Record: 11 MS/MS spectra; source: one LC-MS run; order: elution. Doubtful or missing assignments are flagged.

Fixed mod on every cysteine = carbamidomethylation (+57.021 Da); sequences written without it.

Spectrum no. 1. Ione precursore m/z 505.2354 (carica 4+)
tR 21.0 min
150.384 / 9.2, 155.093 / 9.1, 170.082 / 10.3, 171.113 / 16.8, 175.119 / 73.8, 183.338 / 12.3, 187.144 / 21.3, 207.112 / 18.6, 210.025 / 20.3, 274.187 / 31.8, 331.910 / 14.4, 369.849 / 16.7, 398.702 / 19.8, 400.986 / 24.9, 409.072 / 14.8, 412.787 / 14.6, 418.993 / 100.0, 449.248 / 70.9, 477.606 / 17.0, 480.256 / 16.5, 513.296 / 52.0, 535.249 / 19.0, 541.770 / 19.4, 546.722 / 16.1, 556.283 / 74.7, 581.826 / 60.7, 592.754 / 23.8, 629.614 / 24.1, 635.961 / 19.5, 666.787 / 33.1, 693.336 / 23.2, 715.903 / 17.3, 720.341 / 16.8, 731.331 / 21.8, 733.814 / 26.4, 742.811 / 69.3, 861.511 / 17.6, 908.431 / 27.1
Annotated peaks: 171.113 [b2] | 556.283 [y5] | 592.754 [y11++] | 693.336 [y6] | 731.331 [b15++] | 733.814 [y15-H2O++] | 742.811 [y15++]
Top candidate: LGSFKDGGAGDSMTHHSGQK as its M+1 isotope (0.90)
Molecular formula: C83H129N27O30S
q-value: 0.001

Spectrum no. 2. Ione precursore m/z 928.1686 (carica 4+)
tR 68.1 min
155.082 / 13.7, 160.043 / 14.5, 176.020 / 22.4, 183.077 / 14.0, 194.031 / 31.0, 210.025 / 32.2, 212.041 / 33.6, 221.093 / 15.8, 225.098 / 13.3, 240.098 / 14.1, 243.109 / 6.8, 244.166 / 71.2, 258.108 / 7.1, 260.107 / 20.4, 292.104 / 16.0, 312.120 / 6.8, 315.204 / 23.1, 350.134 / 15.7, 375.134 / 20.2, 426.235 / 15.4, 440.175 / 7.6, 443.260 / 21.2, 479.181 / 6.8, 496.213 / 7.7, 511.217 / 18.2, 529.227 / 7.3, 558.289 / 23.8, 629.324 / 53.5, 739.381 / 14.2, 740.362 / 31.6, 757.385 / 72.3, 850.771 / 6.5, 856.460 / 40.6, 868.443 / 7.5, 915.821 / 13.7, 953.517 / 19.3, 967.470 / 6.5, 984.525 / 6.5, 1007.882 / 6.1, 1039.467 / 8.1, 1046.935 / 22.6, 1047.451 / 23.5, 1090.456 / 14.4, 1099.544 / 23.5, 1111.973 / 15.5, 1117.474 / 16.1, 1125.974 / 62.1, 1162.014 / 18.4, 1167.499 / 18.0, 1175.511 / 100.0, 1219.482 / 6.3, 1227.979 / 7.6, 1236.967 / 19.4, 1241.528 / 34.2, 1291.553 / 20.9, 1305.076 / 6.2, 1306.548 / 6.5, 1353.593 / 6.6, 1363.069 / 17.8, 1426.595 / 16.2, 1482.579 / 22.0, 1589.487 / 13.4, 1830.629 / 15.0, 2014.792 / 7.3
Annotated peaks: 221.093 [b2] | 244.166 [y2] | 260.107 [int. MQ] | 315.204 [y3] | 350.134 [b3] | 375.134 [int. MQD] | 426.235 [y4-NH3] | 443.260 [y4] | 479.181 [b4] | 558.289 [y5] | 629.324 [y6] | 739.381 [y7-H2O] | 740.362 [y7-NH3] | 757.385 [y7] | 856.460 [y8] | 967.470 [y9-NH3] | 984.525 [y9] | 1046.935 [b18++] | 1090.456 [b19++] | 1099.544 [y10] | 1117.474 [b20-NH3++] | 1125.974 [b20++] | 1175.511 [b21++] | 1305.076 [b23++] | 1353.593 [b24-H2O++] | 1426.595 [b25++] | 1482.579 [b13]
Top candidate: YGEEEGSTFHETDERPIDSAVMQDQVQADQAPK as its M+2 isotope (0.98)
Molecular formula: C155H235N43O61S
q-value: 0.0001

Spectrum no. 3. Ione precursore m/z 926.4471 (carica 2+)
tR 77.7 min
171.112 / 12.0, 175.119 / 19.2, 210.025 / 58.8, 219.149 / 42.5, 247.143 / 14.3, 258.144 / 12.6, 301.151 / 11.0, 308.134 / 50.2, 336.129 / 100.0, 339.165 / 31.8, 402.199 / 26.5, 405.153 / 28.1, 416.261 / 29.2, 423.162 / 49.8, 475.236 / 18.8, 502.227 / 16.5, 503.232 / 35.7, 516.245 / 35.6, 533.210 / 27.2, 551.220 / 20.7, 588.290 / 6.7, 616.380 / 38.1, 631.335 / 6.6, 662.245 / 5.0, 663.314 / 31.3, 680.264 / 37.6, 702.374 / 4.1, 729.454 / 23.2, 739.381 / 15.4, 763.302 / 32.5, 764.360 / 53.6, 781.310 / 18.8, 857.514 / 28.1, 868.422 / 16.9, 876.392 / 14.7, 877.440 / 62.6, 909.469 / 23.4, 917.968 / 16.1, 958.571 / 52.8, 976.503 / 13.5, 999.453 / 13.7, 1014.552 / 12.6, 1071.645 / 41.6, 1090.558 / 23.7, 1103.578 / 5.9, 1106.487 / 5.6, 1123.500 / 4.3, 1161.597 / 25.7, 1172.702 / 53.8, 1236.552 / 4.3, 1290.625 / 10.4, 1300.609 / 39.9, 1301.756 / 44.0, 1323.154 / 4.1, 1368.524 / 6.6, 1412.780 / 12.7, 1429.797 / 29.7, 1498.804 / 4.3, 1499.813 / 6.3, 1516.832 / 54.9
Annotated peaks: 219.149 [a2] | 247.143 [b2] | 301.151 [y3] | 402.199 [y4] | 516.245 [y5] | 663.314 [y6] | 764.360 [y7] | 876.392 [b8] | 877.440 [y8] | 976.503 [y9] | 1090.558 [y10] | 1161.597 [y11] | 1290.625 [y12]
Top candidate: FVSNNEANVLTFNTN(-17.03)GK (0.70)

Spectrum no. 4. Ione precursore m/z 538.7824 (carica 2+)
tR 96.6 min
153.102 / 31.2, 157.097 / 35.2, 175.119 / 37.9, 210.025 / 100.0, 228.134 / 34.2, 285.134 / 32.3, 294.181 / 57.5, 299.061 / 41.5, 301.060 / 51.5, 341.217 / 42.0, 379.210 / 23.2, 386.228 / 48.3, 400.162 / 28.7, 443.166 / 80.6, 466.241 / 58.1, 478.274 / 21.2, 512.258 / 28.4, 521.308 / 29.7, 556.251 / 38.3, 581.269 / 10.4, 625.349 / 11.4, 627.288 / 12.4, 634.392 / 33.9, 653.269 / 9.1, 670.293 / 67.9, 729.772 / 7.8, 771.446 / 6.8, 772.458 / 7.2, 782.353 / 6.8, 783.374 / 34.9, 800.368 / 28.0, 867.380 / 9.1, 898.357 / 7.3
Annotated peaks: 294.181 [y2] | 341.217 [int. INL] | 386.228 [y6++] | 443.166 [b3] | 478.274 [int. HINL] | 512.258 [int. FHIN] | 521.308 [y4] | 556.251 [b4] | 634.392 [y5] | 653.269 [b5-NH3] | 670.293 [b5] | 771.446 [y6] | 783.374 [b6]
Top candidate: (+43.01)-DFHINLFK (0.75)

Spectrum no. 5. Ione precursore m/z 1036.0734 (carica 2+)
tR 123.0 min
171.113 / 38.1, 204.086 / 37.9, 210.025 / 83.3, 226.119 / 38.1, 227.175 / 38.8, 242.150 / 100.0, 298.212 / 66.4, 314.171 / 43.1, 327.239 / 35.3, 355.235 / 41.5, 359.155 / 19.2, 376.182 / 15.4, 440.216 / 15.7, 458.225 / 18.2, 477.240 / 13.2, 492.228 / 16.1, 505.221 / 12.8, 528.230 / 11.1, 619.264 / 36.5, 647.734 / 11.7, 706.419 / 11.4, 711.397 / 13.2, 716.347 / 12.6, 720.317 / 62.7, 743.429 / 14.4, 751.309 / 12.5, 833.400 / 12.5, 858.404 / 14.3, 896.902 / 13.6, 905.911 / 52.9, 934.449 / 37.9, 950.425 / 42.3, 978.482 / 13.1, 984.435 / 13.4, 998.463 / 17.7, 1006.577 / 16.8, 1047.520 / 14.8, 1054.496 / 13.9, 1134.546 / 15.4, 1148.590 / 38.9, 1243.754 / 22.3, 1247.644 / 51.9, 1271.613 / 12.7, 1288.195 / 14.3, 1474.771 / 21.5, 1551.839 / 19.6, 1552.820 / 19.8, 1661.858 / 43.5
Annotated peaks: 171.113 [b2] | 242.150 [b3] | 298.212 [int. ALL] | 327.239 [a4] | 355.235 [b4] | 359.155 [y4-NH3] | 376.182 [y4] | 458.225 [int. LTNE] | 505.221 [y5] | 619.264 [y6] | 711.397 [b8] | 720.317 [y7] | 833.400 [y8] | 934.449 [y9] | 1006.577 [b11-H2O] | 1047.520 [y10] | 1148.590 [y11] | 1247.644 [y12] | 1474.771 [y15]
Top candidate: AVALLEGGIVTLTLTNEGN(+0.98)GK (0.80)

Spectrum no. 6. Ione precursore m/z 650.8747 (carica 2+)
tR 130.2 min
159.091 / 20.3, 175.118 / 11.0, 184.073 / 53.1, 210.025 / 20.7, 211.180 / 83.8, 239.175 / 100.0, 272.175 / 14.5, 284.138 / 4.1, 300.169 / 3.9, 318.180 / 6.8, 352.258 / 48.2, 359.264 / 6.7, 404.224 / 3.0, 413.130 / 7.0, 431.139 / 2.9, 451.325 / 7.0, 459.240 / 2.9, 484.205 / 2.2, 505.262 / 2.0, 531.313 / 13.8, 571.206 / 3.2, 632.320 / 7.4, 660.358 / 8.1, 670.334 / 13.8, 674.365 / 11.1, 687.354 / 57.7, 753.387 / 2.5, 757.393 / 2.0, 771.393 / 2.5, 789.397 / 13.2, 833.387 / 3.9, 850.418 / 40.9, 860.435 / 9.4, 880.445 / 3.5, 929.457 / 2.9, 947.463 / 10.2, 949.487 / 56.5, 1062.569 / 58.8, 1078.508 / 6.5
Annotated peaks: 159.091 [immonium W] | 175.118 [y1] | 211.180 [a2] | 239.175 [b2] | 284.138 [int. PW] | 352.258 [b3] | 404.224 [y3] | 451.325 [b4] | 670.334 [y5-NH3] | 687.354 [y5] | 833.387 [y6-NH3] | 850.418 [y6] | 949.487 [y7] | 1062.569 [y8]
Top candidate: (+26.02)-VLIVYPWTQR (0.85)
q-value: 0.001

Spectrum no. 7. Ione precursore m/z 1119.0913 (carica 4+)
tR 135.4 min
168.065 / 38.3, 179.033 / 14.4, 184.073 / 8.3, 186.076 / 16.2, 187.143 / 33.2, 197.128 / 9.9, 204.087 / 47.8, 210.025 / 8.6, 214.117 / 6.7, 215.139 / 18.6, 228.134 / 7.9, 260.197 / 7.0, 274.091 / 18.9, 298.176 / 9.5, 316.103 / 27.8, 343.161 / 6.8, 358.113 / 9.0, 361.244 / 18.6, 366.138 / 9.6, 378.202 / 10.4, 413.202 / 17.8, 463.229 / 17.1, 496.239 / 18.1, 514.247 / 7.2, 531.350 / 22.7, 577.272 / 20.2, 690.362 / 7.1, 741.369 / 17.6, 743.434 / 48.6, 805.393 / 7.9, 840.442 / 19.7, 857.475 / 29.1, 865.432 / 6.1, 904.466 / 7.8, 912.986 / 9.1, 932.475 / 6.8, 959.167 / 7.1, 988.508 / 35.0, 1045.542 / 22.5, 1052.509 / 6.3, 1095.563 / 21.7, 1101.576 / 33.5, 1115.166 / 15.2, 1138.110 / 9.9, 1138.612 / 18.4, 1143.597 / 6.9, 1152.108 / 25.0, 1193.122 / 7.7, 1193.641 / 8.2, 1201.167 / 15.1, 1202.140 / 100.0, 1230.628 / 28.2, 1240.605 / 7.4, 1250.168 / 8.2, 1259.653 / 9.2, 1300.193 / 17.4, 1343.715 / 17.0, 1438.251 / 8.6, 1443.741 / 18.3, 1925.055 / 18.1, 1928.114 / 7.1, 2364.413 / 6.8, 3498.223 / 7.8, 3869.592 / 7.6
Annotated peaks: 187.143 [a2] | 197.128 [b2-H2O] | 215.139 [b2] | 260.197 [y2] | 298.176 [int. PVT] | 343.161 [int. NVE] | 361.244 [y3] | 378.202 [b3] | 413.202 [int. PVTD] | 514.247 [int. PVTDT] | 531.350 [y5] | 743.434 [y7] | 840.442 [y8-NH3] | 857.475 [y8] | 988.508 [y9] | 1095.563 [b19++] | 1143.597 [b20-NH3++] | 1152.108 [b20++] | 1193.122 [b21-NH3++] | 1230.628 [y11] | 1250.168 [b22++] | 1443.741 [y13]
Top candidate: TIYTPESKVFYRVFSLNSGLVPVTDTINVEIMNPDGITLK as its M+2 isotope (0.85)
Molecular formula: C204H324N48O62S
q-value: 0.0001

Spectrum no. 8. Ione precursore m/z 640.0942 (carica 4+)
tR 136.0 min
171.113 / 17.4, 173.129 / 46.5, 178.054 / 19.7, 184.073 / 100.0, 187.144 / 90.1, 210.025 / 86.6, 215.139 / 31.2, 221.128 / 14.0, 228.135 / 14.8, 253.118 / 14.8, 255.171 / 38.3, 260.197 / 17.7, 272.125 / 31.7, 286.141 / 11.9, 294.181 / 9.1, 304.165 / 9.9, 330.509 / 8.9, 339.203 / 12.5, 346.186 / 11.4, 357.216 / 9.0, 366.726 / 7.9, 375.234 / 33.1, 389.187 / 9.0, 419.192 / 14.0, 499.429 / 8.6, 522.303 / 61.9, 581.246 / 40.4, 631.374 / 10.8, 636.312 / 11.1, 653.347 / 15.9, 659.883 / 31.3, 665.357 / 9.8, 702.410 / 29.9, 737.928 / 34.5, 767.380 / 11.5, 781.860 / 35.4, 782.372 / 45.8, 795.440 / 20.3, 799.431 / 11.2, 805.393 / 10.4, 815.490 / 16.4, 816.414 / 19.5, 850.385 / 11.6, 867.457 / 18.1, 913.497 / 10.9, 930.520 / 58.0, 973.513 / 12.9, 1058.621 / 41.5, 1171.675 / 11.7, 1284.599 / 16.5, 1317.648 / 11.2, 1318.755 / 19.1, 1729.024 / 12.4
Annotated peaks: 187.144 [y3++] | 260.197 [y2] | 272.125 [int. VDG] | 304.165 [int. GVF] | 357.216 [int. LKD] | 419.192 [int. DGVF] | 631.374 [y5] | 659.883 [y11++] | 702.410 [y6] | 737.928 [y13++] | 795.440 [y14++] | 815.490 [y7] | 850.385 [b8-H2O] | 913.497 [y8-NH3] | 930.520 [y8] | 1058.621 [y9] | 1171.675 [y10] | 1318.755 [y11]
Top candidate: MKTFMGATVDGVFLKDLAEELLK as its M+1 isotope (0.99)
Molecular formula: C116H190N26O34S2
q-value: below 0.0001

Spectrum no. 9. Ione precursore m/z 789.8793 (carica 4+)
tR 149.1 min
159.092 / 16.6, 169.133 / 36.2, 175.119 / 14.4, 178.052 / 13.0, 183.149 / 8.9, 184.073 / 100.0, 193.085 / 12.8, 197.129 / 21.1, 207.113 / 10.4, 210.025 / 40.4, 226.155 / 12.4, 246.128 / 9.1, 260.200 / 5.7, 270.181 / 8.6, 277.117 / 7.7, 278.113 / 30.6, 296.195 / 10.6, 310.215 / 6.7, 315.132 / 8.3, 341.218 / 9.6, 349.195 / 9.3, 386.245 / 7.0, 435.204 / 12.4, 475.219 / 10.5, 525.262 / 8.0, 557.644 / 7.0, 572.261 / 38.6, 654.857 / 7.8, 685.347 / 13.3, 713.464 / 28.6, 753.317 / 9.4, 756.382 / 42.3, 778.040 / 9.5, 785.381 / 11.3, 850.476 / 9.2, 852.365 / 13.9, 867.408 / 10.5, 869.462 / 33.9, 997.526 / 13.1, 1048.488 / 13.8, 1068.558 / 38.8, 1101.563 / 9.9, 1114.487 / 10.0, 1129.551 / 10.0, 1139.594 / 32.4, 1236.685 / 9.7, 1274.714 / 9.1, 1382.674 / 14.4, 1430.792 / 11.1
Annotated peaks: 159.092 [immonium W] | 169.133 [int. VP-CO] | 175.119 [y1] | 197.129 [int. VP] | 277.117 [b2] | 278.113 [int. YN] | 296.195 [int. VPV] | 315.132 [int. DQA] | 435.204 [y3] | 572.261 [y4] | 685.347 [y5] | 753.317 [b6] | 756.382 [y6] | 785.381 [parent-NH3++++] | 852.365 [b7] | 869.462 [y7] | 997.526 [y8] | 1048.488 [b9] | 1068.558 [y9] | 1129.551 [b10-H2O] | 1139.594 [y10] | 1382.674 [y12]
Top candidate: FEEM(+15.99)SIVPVVYNYWDQAAQIALHMER as its M+1 isotope (0.90); alternatively FEEM(+15.99)SIVPVVYN(+0.98)YWDQAAQIALHMER (0.05)
Molecular formula: C143H211N35O42S2
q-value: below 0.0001

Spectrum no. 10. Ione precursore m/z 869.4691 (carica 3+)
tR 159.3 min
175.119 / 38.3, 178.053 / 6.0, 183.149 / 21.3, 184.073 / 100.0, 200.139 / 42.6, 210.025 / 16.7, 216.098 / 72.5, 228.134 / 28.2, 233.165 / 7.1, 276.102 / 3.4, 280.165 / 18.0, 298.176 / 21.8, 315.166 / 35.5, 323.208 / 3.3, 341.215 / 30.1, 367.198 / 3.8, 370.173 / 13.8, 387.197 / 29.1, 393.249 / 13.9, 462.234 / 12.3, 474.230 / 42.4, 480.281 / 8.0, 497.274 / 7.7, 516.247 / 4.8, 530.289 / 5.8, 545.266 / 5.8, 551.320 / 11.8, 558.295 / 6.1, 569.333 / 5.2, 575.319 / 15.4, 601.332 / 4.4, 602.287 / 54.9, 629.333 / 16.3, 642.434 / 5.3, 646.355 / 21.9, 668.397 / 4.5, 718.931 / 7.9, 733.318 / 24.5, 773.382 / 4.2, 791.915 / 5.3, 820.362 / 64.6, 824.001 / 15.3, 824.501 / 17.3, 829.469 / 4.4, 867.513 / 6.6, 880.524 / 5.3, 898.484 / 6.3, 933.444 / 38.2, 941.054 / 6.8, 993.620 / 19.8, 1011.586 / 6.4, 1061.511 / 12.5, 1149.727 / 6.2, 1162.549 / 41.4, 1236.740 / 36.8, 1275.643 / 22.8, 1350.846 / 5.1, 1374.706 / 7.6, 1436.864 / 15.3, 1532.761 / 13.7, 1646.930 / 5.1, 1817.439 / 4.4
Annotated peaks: 175.119 [y1] | 216.098 [b2] | 276.102 [int. SMG] | 298.176 [int. LAP(+15.99)] | 315.166 [b3] | 370.173 [y3-NH3] | 387.197 [y3] | 462.234 [b4] | 474.230 [y4] | 545.266 [y5] | 558.295 [b5-NH3] | 575.319 [b5] | 602.287 [y6] | 629.333 [b6-NH3] | 646.355 [b6] | 820.362 [y8] | 933.444 [y9] | 1061.511 [y10] | 1162.549 [y11] | 1275.643 [y12] | 1374.706 [y13] | 1532.761 [y15]
Top candidate: TNVFLAP(+15.99)ISISAVLTQLSMGASPDR as its M+2 isotope (0.99)
Molecular formula: C114H190N30O37S

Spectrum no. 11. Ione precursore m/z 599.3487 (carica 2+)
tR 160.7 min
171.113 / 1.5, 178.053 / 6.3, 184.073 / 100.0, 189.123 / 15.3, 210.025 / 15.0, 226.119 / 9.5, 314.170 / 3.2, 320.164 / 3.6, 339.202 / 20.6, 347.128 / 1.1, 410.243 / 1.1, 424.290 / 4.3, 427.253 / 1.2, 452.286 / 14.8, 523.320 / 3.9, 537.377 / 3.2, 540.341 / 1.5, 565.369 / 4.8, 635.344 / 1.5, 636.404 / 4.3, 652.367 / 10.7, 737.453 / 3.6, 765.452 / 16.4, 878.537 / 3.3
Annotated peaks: 171.113 [y2-H2O] | 189.123 [y2] | 314.170 [int. IAE] | 320.164 [y3] | 339.202 [b3] | 424.290 [a4] | 427.253 [int. LIAE] | 452.286 [b4] | 523.320 [int. PQLIA] | 537.377 [a5] | 565.369 [b5] | 636.404 [b6] | 652.367 [int. PQLIAE] | 737.453 [a7] | 765.452 [b7] | 878.537 [b8]
Top candidate: IPQLIAEIMGL (0.99)
Molecular formula: C55H96N12O15S
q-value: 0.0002

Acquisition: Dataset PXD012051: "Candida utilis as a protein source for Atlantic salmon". The sample is from Salmo salar. Sample details: material: blood plasma. Peptides were generated by digestion with trypsin. MS instrument: Q Exactive.